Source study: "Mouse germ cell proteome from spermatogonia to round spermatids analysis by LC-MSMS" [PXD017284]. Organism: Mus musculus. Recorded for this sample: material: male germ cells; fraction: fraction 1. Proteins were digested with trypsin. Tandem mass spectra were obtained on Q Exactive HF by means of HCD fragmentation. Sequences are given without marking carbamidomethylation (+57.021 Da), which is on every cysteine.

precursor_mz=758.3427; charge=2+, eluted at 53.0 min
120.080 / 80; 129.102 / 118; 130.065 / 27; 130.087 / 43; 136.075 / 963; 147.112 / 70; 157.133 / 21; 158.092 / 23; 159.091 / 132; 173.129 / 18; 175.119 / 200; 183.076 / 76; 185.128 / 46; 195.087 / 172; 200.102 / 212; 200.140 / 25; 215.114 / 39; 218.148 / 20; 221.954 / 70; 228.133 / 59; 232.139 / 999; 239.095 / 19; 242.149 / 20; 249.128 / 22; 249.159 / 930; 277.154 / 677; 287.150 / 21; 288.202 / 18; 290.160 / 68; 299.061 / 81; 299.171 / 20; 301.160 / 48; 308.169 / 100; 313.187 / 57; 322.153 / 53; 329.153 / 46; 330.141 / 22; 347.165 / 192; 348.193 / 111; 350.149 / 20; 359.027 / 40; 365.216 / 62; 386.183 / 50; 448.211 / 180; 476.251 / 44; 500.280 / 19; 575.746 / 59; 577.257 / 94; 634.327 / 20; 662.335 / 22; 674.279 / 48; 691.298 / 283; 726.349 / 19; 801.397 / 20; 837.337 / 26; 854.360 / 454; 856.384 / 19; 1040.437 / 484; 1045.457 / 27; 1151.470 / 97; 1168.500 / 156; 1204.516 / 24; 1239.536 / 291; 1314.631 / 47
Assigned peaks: y1 +R (175.119); y2 +G (232.139); y3 +N(+0.98) (347.165); y4 +T (448.211); y5 +E (577.257); y6 +N (691.298); y7 +Y (854.360); y8 +W (1040.437); y9 +Q (1168.500); y10 +A (1239.536); b2 +YL (277.154); b3 +A (348.193); b4 +Q (476.251); b5 +W (662.335); y1-NH3 (158.092); y2-NH3 (215.114); y3-NH3 (330.141); y6-NH3 (674.279); y7-NH3 (837.337); y9-NH3 (1151.470); y9-H2O(2+) (575.746); a2 (249.159); internal LA-CO (157.133); internal LA (185.128); internal AQ (200.102); internal LAQ (313.187); internal WY-CO (322.153); internal WY (350.149); internal AQW (386.183); imm(Y) (136.075); imm(W) (159.091)
Plausible peptides:
#1 YLAQWYNETN(+0.98)GR, confident
Modifications: deamidation on N10
Formula: C68H94N18O22
Backbone bonds with an ion: 10 of 11
Protein's organism: Mus musculus